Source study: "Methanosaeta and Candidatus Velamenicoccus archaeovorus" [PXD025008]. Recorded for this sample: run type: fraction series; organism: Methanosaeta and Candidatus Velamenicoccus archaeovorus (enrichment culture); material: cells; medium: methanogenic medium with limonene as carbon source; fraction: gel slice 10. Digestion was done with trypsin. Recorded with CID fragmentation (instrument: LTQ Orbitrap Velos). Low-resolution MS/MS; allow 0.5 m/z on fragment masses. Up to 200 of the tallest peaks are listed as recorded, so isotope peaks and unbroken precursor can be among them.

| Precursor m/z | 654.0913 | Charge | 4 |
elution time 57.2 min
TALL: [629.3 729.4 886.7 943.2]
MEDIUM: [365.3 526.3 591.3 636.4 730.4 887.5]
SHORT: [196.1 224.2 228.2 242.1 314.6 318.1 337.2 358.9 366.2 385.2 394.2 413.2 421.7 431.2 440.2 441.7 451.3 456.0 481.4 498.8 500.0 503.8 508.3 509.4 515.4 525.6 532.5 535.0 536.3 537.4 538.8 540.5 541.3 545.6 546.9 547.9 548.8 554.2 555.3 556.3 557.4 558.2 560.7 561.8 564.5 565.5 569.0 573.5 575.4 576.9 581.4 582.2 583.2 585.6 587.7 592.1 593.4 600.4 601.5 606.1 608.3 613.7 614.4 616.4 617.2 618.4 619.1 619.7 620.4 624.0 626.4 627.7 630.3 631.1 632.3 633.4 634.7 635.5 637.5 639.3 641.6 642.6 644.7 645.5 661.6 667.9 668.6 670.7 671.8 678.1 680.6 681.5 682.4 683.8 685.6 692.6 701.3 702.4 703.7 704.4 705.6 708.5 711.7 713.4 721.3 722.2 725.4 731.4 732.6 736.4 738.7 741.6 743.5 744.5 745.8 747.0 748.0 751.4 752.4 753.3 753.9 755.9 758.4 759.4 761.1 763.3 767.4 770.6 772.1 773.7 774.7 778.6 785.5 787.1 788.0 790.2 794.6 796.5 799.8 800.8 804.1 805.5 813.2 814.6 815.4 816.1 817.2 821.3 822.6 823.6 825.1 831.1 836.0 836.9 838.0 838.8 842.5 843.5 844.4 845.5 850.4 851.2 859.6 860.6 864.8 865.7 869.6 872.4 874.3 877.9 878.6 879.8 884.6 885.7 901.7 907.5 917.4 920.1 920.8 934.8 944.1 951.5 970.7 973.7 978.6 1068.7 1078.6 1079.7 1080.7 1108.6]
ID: KGIDTTKNPIPFEMAQIPGPEMAK [firm]
PTMs: none | Molecular formula: C116H189N29O35S2 | Intensity explained: 55% | Residues whose order the peaks leave open: K1-I10, P11-M14, G19-K24
Matched peaks:
365.3 y7^2
535.0 b10^2
548.8 b15^3
591.3 b16^3
629.3 b17^3
632.3 y6
633.4 y6 iso1
729.4 y7
730.4 y7 iso1
787.1 b14^2
822.6 b15^2
842.5 y8
843.5 y8 iso1
886.7 b16^2
943.2 b17^2